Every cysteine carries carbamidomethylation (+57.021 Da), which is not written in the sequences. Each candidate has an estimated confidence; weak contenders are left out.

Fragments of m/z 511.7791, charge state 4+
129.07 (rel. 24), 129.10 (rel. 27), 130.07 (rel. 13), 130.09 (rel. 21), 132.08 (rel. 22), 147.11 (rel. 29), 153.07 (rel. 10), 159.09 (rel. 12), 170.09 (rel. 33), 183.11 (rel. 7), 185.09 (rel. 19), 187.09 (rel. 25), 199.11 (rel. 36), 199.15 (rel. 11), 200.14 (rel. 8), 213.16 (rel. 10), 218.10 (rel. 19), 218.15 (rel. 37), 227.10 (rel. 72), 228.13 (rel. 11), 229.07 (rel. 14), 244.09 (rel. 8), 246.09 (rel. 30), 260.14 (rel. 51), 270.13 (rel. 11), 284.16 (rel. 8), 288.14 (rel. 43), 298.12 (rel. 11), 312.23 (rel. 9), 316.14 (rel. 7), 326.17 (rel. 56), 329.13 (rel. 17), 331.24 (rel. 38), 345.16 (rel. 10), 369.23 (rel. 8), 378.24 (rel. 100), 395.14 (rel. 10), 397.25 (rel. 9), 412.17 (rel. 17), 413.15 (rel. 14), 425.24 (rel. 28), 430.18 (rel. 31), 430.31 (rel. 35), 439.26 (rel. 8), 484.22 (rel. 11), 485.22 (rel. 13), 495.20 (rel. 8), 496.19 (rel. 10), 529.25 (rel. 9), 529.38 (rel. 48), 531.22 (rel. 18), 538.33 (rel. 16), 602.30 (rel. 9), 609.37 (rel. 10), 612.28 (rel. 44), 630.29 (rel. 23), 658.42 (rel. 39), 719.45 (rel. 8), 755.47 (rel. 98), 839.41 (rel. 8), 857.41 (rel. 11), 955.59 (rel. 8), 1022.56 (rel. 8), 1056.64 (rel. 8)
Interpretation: TWGADVINMTTVPEVVLAK (prob. 99%)
PTMs: none; Bonds covered: 13 of 18; Residues the ladder does not order: T1-W2, A4-D5, I7-M9, T11-V12
Fragment annotation: 147.11 (y1), 218.15 (y2), 331.24 (y3), 430.31 (y4), 529.38 (y5), 658.42 (y6), 755.47 (y7), 378.24 (y7^2+), 955.59 (y9), 1056.64 (y10), 288.14 (b2), 345.16 (b3), 531.22 (b5), 630.29 (b6), 129.10 (y1-18), 130.09 (y1-17), 200.14 (y2-18), 369.23 (y7-18^2+), 270.13 (b2-18), 612.28 (b6-18), 839.41 (b8-18), 260.14 (a2), 602.30 (a6), 1022.56 (p^2+), 129.07 (int(GA)), 199.11 (int(PE-28)), 199.15 (int(VV)), 213.16 (int(VI)), 218.10 (int(NM-28)), 227.10 (int(PE)), 244.09 (int(GAD)), 246.09 (int(NM)), 312.23 (int(VVL)), 326.17 (int(VPE)), 425.24 (int(VPEV)), 430.18 (int(WGAD)), 538.33 (int(PEVVL)), 609.37 (int(PEVVLA)), 159.09 (Imm-W)

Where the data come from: organism=Homo sapiens. The peptides result from digestion with trypsin. Fragmentation was done with HCD.